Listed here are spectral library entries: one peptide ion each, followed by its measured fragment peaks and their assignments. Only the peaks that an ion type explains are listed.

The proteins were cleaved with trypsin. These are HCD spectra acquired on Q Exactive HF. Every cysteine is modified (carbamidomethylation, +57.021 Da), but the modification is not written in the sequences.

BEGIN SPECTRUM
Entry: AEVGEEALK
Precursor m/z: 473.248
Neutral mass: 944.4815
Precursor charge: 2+
mz,RA,Ion
173.09,1.00,a2+
646.34,0.98,y6+
745.41,0.95,y7+
201.09,0.94,b2+
387.15,0.27,int GEEA
147.11,0.20,y1+
260.20,0.20,y2+
460.28,0.19,y4+
331.23,0.18,y3+
187.07,0.17,int GE
316.11,0.15,int GEE
129.10,0.13,y1-H2O+
486.22,0.10,b5+
589.32,0.09,y5+
130.09,0.09,y1-NH3+
201.12,0.08,int EV-CO
856.44,0.07,y8-H2O+
229.12,0.06,int EV
571.31,0.06,y5-H2O+
300.16,0.05,b3+
286.14,0.05,int EVG
157.10,0.05,int VG
442.27,0.05,y4-H2O+
330.13,0.05,int EEA
874.45,0.05,y8+
458.22,0.04,a5+
157.13,0.04,int AL-CO
415.18,0.04,int EVGE
211.11,0.03,int EV-H2O
159.07,0.03,int GE-CO
242.18,0.03,y2-H2O+
185.13,0.03,int AL
628.33,0.03,y6-H2O+
373.20,0.03,y7++
259.09,0.02,int EE
END SPECTRUM
Posterior probability: 0.99

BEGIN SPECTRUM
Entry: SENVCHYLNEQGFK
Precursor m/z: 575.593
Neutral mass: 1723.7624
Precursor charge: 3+
mz,RA,Ion
120.08,1.00,imm F
189.09,0.87,a2+
136.08,0.53,imm Y
998.50,0.47,y8+
217.08,0.47,b2+
835.43,0.38,y7+
722.35,0.30,y6+
147.11,0.24,y1+
294.18,0.21,y2+
648.30,0.18,y10++
351.20,0.18,y3+
129.10,0.17,y1-H2O+
568.28,0.16,y9++
298.10,0.16,int CH
244.09,0.16,int EN
130.09,0.15,y1-NH3+
133.04,0.12,imm C(cam)
461.25,0.11,y4-H2O+
END SPECTRUM
Posterior probability: 0.99